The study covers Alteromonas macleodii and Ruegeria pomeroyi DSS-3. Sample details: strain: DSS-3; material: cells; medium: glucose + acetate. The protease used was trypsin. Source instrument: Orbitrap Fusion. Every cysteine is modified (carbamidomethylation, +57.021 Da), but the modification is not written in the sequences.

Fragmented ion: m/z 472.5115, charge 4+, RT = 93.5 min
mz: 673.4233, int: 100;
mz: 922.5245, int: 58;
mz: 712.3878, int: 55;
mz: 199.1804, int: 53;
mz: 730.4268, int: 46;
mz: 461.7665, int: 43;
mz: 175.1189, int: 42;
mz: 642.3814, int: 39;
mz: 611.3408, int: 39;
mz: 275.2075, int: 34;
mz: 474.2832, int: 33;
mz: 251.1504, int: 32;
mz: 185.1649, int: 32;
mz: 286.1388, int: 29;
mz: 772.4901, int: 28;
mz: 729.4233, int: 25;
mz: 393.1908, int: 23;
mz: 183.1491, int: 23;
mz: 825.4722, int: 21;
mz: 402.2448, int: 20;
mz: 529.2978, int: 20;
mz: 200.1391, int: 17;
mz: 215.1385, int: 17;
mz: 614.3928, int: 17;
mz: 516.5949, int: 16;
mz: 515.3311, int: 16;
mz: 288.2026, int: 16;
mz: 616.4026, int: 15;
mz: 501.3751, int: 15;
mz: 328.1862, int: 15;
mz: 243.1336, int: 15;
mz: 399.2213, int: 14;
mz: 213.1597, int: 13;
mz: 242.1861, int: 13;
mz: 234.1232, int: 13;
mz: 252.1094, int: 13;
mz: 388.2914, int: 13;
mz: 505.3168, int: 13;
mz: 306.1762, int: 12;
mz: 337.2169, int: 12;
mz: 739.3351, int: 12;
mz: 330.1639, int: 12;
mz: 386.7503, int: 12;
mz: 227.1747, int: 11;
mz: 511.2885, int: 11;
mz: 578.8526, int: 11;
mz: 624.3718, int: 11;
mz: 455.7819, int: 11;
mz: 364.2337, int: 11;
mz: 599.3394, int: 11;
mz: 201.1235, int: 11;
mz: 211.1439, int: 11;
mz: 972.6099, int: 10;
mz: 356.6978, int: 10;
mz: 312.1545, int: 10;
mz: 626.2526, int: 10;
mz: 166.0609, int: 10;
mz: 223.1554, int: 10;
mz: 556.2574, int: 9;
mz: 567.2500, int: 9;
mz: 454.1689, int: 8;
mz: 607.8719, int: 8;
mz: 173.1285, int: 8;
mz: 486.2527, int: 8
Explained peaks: 175.1189 (y1 +R) | 288.2026 (y2 +L) | 474.2832 (y3 +W) | 611.3408 (y4 +H) | 306.1762 (y4^2+) | 712.3878 (y5 +T) | 356.6978 (y5^2+) | 825.4722 (y6 +L) | 922.5245 (y7 +P) | 461.7665 (y7^2+) | 516.5949 (y13^3+) | 227.1747 (b2 +II) | 199.1804 (a2) | 364.2337 (internal-ILH) | 454.1689 (internal-HNSD)
Top candidate: IILHNSDTAPLTHWLR
Assignment confidence: 99%
Lower-ranked matches: none
Mods: none; Monoisotopic mass: 1886.0163 Da; Error: +0.3 ppm; Intensity explained: 33%; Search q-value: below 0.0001; Source protein: D-isomer specific 2-hydroxyacid dehydrogenase family protein (SPO1700, Q5LSR6); Protein positions: 7-22
Likely interfering peptide: AKLESLVGDLIKK (3+, m/z 471.96): 200.1391 (b2) | 275.2075 (y2) | 388.2914 (y3) | 501.3751 (y4) | 529.2978 (b5) | 616.4026 (y5) | 642.3814 (b6) | 673.4233 (y6) | 772.4901 (y7) | 972.6099 (y9)